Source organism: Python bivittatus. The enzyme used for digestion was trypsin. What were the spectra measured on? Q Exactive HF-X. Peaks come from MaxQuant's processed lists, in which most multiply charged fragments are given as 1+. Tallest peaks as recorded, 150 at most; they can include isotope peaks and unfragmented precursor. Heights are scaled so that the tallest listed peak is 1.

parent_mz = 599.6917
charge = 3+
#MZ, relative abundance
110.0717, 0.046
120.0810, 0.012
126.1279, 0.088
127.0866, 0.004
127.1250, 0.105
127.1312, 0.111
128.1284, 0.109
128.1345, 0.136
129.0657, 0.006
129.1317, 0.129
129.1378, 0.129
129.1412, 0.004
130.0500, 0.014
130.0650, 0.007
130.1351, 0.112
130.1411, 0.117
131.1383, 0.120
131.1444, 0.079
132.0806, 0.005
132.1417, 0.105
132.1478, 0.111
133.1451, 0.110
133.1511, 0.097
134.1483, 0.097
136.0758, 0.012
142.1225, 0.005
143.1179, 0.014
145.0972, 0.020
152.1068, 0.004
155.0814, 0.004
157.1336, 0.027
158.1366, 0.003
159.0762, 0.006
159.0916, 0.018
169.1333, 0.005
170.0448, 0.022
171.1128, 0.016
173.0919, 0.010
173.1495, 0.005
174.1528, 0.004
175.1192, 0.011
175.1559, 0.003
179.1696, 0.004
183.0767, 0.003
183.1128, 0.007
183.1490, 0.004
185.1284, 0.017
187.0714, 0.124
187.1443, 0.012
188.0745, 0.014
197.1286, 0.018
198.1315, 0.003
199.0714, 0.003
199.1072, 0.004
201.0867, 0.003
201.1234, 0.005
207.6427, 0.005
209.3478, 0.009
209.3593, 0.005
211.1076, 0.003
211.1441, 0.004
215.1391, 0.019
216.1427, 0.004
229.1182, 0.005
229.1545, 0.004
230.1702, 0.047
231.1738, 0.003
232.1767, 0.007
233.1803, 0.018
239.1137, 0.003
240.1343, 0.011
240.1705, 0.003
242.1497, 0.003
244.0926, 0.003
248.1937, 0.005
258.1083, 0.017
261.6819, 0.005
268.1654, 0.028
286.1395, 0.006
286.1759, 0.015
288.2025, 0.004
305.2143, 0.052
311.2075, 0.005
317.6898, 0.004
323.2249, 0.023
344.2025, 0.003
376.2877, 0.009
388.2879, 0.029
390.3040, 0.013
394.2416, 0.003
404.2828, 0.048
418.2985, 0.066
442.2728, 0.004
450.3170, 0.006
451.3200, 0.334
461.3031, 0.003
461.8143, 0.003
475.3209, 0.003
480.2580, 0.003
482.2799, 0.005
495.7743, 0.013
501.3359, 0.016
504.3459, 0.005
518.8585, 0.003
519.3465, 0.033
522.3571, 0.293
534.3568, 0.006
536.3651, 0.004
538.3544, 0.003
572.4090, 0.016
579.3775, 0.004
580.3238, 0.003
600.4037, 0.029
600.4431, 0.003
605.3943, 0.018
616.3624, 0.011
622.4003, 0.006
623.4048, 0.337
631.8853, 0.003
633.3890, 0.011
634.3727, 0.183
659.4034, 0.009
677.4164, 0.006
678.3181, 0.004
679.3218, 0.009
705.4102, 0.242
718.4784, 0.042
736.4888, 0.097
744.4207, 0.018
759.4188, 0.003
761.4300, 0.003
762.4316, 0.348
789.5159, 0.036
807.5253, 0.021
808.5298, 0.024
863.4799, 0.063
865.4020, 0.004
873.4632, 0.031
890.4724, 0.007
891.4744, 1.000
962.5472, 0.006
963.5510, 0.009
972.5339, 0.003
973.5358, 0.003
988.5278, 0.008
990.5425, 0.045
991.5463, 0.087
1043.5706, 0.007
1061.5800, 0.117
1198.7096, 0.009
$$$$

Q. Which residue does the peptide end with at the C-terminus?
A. K (lysine).

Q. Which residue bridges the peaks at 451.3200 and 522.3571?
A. Gap: 71.0371 | Match: alanine (A) | Residue mass: 71.0371

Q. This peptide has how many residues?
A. 12 residues.

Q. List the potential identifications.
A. (tmtpro)-LTDAGEVALTAK(tmtpro) (confident, 99%)

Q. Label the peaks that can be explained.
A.
mz,ion
891.4744,b6
762.4316,b5
623.4048,y3
451.3200,y1
522.3571,y2
705.4102,b4
634.3727,b3
128.1345,reporter
129.1378,reporter
129.1317,reporter
187.0714,int. DA
131.1383,reporter
130.1411,reporter
1061.5800,b8
130.1351,reporter
127.1312,reporter
132.1478,reporter
133.1451,reporter
128.1284,reporter
132.1417,reporter
127.1250,reporter
134.1483,reporter
736.4888,y4
133.1511,reporter
126.1279,reporter
131.1444,reporter
418.2985,b1
863.4799,a6
305.2143,intact tag
990.5425,b7
718.4784,y4-H2O
789.5159,y5-H2O
519.3465,b2
873.4632,b6-H2O
268.1654,int. ALT-H2O
157.1336,int. AL-CO
807.5253,y5
145.0972,int. TA-CO
215.1391,int. LT
605.3943,y3-H2O
744.4207,b5-H2O
197.1286,int. LT-H2O
185.1284,int. AL
258.1083,int. AGE
501.3359,b2-H2O
171.1128,int. VA
286.1759,int. ALT
143.1179,int. VA-CO
188.0745,int. DA M+1
390.3040,a1
187.1443,int. LT-CO
616.3624,b3-H2O
173.0919,int. TA
1043.5706,b8-H2O
159.0762,int. DA-CO
286.1395,int. GEV
129.0657,int. AG
962.5472,a7
677.4164,a4
261.6819,y2^2
229.1182,int. EV
504.3459,y2-H2O
201.1234,int. EV-CO
216.1427,int. LT M+1
129.1412,reporter
155.0814,int. TA-H2O
244.0926,int. DAG
198.1315,int. LT-H2O M+1
973.5358,b7-H2O M+1
211.1076,int. EV-H2O
158.1366,int. AL-CO M+1
972.5339,b7-H2O

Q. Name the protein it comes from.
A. Titin (TTN, A0A9F5I8Y1), residues 11551 to 11562.

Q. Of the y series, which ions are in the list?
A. y1, y2, y3, y4 and y5.

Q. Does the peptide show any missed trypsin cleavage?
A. No site was missed.

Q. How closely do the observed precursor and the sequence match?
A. Calculation gives m/z 599.6920, hence an error of -0.4 ppm.